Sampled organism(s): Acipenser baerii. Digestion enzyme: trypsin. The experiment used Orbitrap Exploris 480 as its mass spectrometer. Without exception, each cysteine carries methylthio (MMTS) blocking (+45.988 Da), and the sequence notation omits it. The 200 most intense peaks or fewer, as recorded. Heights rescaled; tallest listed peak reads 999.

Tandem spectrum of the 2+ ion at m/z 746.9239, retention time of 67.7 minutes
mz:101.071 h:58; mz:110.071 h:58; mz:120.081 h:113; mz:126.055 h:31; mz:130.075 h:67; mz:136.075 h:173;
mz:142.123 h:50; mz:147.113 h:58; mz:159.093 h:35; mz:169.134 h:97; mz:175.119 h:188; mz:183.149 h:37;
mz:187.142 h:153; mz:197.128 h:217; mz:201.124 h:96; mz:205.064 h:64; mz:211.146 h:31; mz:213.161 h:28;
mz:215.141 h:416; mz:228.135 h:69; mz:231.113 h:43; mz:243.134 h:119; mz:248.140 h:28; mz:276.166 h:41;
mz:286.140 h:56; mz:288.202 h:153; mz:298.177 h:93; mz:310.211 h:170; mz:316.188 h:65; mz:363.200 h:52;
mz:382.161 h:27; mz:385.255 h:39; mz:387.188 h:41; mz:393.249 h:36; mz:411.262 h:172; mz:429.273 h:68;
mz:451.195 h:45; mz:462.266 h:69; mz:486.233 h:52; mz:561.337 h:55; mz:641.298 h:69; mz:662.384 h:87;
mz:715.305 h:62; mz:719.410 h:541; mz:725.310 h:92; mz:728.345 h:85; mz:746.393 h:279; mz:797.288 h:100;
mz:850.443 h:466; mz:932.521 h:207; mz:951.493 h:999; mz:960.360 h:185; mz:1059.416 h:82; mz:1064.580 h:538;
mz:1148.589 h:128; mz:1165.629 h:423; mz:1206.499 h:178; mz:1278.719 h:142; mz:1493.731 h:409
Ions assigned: 175.119: y1+, 276.166: y2+, 363.200: y3+, 462.266: y4+, 561.337: y5+, 662.384: y6+, 719.410: y7+, 850.443: y8+, 951.493: y9+, 1064.580: y10+, 1165.629: y11+, 1278.719: y12+, 215.141: b2+, 429.273: b4+, 932.521: b9+, 1148.589: y11-NH3+, 197.128: b2-H2O+, 310.211: b3-H2O+, 411.262: b4-H2O+, 187.142: a2+, 201.124: internal TV, 298.177: internal TLT-H2O, 316.188: internal TLT
Potential peptides: {"LTLTLTMGTVVSTR": 0.99}
Molecular formula: C64H117N17O21S
Theoretical neutral mass: 1491.8331 Da
Precursor mass error: +0.1 ppm
Intensity explained: 63%
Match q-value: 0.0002
Order not fixed by the main ion series: L1-T2